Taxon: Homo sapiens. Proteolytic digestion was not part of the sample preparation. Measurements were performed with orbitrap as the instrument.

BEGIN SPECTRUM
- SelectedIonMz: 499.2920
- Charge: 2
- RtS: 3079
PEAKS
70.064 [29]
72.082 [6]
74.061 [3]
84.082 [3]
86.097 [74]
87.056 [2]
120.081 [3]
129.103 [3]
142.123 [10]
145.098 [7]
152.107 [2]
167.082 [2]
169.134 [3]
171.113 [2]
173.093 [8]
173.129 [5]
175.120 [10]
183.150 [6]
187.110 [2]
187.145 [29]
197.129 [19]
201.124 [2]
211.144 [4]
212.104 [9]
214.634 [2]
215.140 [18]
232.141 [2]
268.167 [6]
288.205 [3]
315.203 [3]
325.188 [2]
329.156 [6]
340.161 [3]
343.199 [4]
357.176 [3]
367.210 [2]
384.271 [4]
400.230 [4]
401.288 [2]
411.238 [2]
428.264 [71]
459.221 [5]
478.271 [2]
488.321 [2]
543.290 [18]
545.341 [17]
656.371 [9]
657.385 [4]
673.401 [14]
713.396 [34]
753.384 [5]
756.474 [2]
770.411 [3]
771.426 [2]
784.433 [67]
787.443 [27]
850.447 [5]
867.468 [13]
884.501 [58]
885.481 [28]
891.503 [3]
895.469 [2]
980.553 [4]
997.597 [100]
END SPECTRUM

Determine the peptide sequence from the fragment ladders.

The 2+ precursor ion, m/z 499.2920, has neutral mass 996.569 Da.

We read the y series from the C-terminus, starting from water plus a proton (19.018):
y1 175.120: +156.102 = R
y2 288.205: +113.085 = L/I
y3 401.288: +113.083 = L/I
y4 488.321: +87.033 = S
y5 545.341: +57.020 = G
y6 673.401: +128.060 = Q
y7 787.443: +114.042 = N
y8 884.501: +97.058 = P
Difference between MH+ and the last y ion: 113.08 = L/I

For the b series, read from the N-terminus and start from a proton (1.007):
b2 211.144: +210.137 = a mass that would fit L/I + P
b3 325.188: +114.044 = N

The peptide in the match is LPNQGSLLR, at 996.572 Da by calculation. The masses do not tell L from I, so that choice is not read from the ladders.

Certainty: 0.99
Assigned peaks:
mz,ion
70.064,immonium P
86.097,immonium L/I
87.056,immonium N
175.120,y1
183.150,a2
211.144,b2
288.205,y2
325.188,b3
340.161,int(PNQ)
401.288,y3
488.321,y4
545.341,y5
656.371,y6-NH3
673.401,y6
770.411,y7-NH3
787.443,y7
867.468,y8-NH3
884.501,y8
Likely co-fragmented peptide: ITAGLDPVGR, charge 2, m/z 499.78; its peaks: b2 215.140, y2 232.141, b4 343.199, y4 428.264, y5 543.290, y7 713.396, y8 784.433, y9 885.481